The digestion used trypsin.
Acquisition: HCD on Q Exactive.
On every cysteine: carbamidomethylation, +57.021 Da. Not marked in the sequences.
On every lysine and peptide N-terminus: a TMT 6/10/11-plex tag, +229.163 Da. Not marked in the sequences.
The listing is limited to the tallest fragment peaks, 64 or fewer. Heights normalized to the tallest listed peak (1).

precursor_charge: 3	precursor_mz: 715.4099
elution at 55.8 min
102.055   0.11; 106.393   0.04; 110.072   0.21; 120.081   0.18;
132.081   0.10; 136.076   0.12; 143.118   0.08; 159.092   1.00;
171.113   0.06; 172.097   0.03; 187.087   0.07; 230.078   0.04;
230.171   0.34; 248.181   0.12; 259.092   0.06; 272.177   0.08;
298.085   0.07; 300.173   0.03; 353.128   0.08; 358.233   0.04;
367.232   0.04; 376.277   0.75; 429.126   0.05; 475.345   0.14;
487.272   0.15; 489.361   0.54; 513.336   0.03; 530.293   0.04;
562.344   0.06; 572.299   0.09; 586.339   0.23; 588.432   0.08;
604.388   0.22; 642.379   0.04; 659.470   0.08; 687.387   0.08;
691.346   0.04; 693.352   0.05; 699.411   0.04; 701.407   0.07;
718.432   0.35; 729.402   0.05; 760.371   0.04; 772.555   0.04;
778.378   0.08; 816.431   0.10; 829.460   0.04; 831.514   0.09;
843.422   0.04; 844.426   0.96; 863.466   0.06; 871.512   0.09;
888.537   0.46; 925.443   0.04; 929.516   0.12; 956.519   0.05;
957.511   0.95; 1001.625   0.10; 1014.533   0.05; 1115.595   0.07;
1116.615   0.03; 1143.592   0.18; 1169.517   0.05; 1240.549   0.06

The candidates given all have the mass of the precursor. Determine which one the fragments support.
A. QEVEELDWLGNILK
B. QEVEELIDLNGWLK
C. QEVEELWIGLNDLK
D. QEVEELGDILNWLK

Final answer: C, QEVEELWIGLNDLK.

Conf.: near certain, 99%
Annotation: 102.055 = imm E; 143.118 = int(IG-CO); 159.092 = imm W; 171.113 = int(IG); 230.078 = int(ND); 230.171 = cleaved tag; 259.092 = int(EE); 272.177 = int(LW-CO); 300.173 = int(LW); 358.233 = b1; 376.277 = y1; 487.272 = b2; 489.361 = y2; 586.339 = b3; 604.388 = y3; 642.379 = y9-NH3++; 701.407 = y4-NH3; 718.432 = y4; 816.431 = a5; 831.514 = y5; 844.426 = b5; 871.512 = y6-NH3; 888.537 = y6; 929.516 = a6; 957.511 = b6; 1001.625 = y7; 1115.595 = a7; 1143.592 = b7